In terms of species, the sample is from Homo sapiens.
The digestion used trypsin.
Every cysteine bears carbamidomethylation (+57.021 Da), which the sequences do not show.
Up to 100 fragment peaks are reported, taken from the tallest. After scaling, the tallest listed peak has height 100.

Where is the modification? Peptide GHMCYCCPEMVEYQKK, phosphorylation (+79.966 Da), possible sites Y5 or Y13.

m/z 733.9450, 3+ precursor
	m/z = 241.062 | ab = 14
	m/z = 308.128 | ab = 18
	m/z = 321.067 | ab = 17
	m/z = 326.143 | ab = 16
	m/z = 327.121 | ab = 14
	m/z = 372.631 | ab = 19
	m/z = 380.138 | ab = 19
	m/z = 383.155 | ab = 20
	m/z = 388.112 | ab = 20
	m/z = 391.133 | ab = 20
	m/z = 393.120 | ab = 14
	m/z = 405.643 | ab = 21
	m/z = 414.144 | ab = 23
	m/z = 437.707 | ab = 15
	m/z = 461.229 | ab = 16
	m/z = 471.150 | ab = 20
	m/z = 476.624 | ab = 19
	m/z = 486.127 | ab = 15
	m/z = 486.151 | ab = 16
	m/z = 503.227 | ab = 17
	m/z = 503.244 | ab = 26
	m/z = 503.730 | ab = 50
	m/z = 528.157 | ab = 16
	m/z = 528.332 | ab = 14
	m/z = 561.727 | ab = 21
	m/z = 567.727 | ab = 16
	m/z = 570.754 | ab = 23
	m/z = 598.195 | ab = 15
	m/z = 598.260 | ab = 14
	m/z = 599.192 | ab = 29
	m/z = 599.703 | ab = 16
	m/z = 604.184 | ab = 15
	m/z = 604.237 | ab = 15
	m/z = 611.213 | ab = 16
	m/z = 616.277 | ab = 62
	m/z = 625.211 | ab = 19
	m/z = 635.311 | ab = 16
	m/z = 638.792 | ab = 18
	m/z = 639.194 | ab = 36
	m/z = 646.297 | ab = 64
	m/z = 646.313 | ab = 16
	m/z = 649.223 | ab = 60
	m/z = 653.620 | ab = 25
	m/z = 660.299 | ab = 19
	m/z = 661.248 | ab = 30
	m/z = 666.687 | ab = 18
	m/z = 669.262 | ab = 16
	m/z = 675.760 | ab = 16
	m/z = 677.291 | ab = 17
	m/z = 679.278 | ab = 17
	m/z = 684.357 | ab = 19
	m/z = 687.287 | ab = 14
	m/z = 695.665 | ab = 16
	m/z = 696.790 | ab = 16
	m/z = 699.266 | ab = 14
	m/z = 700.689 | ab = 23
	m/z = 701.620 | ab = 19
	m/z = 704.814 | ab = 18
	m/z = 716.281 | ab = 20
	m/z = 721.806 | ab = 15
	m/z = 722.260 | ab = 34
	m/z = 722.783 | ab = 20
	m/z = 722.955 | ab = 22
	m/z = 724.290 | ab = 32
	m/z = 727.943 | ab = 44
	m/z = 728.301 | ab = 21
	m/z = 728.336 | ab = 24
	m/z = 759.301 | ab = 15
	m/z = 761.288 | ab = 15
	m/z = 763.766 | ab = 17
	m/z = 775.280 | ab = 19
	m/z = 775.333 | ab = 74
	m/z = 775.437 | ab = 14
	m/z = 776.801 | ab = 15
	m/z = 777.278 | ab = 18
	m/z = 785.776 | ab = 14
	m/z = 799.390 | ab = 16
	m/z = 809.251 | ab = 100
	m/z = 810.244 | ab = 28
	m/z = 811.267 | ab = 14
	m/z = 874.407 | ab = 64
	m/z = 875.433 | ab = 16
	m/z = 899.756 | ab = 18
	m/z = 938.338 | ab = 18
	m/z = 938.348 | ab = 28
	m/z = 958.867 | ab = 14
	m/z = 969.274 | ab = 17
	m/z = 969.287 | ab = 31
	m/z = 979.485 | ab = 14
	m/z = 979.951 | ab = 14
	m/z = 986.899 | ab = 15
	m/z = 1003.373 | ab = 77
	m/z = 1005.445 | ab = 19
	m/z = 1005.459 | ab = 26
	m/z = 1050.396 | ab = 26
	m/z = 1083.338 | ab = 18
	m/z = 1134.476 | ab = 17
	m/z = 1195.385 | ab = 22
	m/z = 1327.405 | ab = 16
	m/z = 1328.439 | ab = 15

The peptide is GHMCYCCPEMVEY(ph)QKK, with the modification on Y13. y(5) at 775.333, b(6) at 809.251 and y(6) at 874.407 can be matched with the modification on Y13, but not with it on Y5.

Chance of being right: 0.99
Fragment matches: 437.707 y(6)++; 486.151 b(4); 503.227 y(7)++; 598.195 b(9)++; 616.277 y(9)++; 646.297 y(4); 649.223 b(5); 687.287 y(10)-H2O++; 727.943 prec-H2O+++; 775.333 y(5); 809.251 b(6); 874.407 y(6); 969.287 b(7); 1003.373 y(14)++; 1005.445 y(7); 1134.476 y(8); 1195.385 b(9)